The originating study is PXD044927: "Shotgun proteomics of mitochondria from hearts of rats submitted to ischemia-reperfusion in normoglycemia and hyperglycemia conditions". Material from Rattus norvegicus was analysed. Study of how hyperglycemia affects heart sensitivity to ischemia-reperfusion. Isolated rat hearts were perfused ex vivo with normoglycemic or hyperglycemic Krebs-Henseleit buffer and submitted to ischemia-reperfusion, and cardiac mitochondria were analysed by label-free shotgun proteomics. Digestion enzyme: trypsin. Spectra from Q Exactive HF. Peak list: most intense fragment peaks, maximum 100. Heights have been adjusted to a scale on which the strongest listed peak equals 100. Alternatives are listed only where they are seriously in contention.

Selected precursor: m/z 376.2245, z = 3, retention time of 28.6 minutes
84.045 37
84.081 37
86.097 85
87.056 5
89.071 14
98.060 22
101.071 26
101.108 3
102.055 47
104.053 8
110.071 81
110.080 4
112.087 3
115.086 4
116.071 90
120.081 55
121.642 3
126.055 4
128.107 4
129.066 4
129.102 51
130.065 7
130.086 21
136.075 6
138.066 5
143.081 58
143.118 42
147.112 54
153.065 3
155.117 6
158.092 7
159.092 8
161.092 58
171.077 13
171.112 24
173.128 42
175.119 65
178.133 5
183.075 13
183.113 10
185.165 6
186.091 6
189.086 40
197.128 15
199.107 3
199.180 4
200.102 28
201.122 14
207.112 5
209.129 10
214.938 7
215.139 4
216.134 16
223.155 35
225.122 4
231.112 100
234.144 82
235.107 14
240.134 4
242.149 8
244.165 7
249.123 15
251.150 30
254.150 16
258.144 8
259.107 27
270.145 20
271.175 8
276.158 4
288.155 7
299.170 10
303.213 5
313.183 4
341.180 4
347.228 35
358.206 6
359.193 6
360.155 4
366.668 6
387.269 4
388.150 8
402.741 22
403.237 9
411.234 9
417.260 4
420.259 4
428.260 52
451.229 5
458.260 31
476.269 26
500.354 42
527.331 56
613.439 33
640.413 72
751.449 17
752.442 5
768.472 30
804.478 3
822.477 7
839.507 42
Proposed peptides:
- LSSAAPKLSPR (confidence 0.35)
- IQGDRPLLSK (confidence 0.20)
The fragments do not clearly separate these candidates.
Peak labels for the first candidate:
mz,ion
175.119,y1
839.507,y8
420.259,y8++
201.122,b2
288.155,b3
359.193,b4
768.472,b8
158.092,y1-NH3
822.477,y8-NH3
183.113,b2-H2O
270.145,b3-H2O
341.180,b4-H2O
173.128,a2
84.081,Imm-K-NH3
86.097,Imm-L/I
101.108,Imm-K
112.087,Imm-R-NH3